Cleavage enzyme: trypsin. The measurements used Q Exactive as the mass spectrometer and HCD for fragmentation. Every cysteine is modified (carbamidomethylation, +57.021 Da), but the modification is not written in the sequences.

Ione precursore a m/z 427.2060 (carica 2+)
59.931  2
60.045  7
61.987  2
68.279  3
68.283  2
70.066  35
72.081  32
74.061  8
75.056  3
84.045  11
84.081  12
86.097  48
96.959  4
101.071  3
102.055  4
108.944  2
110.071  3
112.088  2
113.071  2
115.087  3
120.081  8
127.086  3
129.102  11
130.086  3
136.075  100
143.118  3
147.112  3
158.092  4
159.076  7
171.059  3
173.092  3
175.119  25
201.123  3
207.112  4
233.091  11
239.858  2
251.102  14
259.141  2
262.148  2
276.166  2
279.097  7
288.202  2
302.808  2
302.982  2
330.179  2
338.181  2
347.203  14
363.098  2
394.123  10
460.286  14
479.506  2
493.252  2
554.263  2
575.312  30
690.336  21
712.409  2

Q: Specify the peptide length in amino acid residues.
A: 7 amino acid residues.

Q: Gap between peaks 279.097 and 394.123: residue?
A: Between the peaks lies a gap of 115.026, matching aspartate (D), for which the residue mass is 115.027.

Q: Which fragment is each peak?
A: 175.119: y1+ +R | 276.166: y2+ +T | 347.203: y3+ +A | 460.286: y4+ +I | 575.312: y5+ +D | 690.336: y6+ +D | 279.097: b2+ +YD | 394.123: b3+ +D | 158.092: y1-NH3+ | 259.141: y2-NH3+ | 330.179: y3-NH3+ | 251.102: a2+ | 173.092: internal-AT | 74.061: immonium T | 86.097: immonium L/I | 112.088: immonium R-NH3 | 136.075: immonium Y

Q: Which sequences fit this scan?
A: YDDIATR (very high, 99%)